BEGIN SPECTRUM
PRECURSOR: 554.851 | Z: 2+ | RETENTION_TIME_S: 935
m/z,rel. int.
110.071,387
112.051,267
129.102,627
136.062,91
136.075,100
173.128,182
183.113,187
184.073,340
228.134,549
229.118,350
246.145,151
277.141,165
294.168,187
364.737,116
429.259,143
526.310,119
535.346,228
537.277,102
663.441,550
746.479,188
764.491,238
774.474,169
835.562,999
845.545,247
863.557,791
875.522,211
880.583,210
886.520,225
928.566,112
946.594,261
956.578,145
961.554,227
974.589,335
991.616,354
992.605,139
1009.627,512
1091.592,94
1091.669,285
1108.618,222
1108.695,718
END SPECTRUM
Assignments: y2 +QV (246.145); b2 +HR (294.168); b4 +IK (535.346); b5 +K (663.441); b6 +T (764.491); b7 +V (863.557); b8 +Q (991.616); y2-H2O (228.134); y2-NH3 (229.118); b2-NH3 (277.141); b6-H2O (746.479); b7-H2O (845.545); b8-NH3 (974.589); a7 (835.562); prec (1108.695); Imm-H (110.071)
Peptide: HRIKKTVQV
Est. probability: 99%
Modifications: none
Molecular formula: C49H89N17O12
Calculated mass: 1107.6877 Da
Share of listed intensity explained: 56%
Bond coverage: 6 of 8
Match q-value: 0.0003
Neutral mass: 1107.687 Da

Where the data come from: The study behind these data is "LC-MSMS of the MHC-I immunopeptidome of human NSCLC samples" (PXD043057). The biological source of the sample is Homo sapiens. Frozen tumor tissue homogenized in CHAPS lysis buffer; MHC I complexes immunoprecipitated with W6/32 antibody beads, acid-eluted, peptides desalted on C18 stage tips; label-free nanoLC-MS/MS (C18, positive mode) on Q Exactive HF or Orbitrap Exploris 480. Recorded for this sample: material: lung tumor tissue; clinical group: non-small cell lung carcinoma; extract: MHC class I immunoprecipitation (W6/32), eluted peptides. The experiment did not involve protease digestion of the sample.